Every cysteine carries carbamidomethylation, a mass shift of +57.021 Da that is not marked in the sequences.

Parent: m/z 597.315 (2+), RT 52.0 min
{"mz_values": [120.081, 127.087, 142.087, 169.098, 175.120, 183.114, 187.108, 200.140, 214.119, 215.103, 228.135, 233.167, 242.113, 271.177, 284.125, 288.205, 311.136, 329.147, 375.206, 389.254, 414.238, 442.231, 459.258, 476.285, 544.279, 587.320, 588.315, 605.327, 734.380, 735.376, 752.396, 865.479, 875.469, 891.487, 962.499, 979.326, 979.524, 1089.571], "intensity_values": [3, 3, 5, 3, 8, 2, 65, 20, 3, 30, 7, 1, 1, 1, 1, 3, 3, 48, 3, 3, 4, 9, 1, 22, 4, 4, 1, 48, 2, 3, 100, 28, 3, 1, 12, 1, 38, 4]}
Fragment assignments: {"y_1": 175.12, "y_2": 288.21, "y_3": 389.25, "y_4": 476.29, "y_5": 605.33, "y_6": 752.40, "y_7": 865.48, "y_8": 979.52, "b_2": 215.10, "b_3": 329.15, "b_4": 442.23, "y_2-NH3": 271.18, "y_4-NH3": 459.26, "y_5-H2O": 587.32, "y_6-H2O": 734.38, "y_6-NH3": 735.38, "y_8-NH3": 962.50, "b_3-H2O": 311.14, "a_2": 187.11, "a_4": 414.24, "int(NL-CO)": 200.14, "int(VN)": 214.12, "int(NL)": 228.14, "int(NLF)": 375.21, "F immonium": 120.08}
Rank 1: DVNLFESTIR - confident, 99%
Molecular formula: C52H84N14O18
Calculated monoisotopic mass: 1192.6088 Da
Bond coverage: 8 of 9
Source protein: Endoplasmic reticulum mannosyl-oligosaccharide 1,2-alpha-mannosidase (MAN1B1, Q9UKM7)
Organism: Homo sapiens
Order not shown by the fragments: D1-V2

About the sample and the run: Organism(s): Homo sapiens. Fragmentation used: HCD.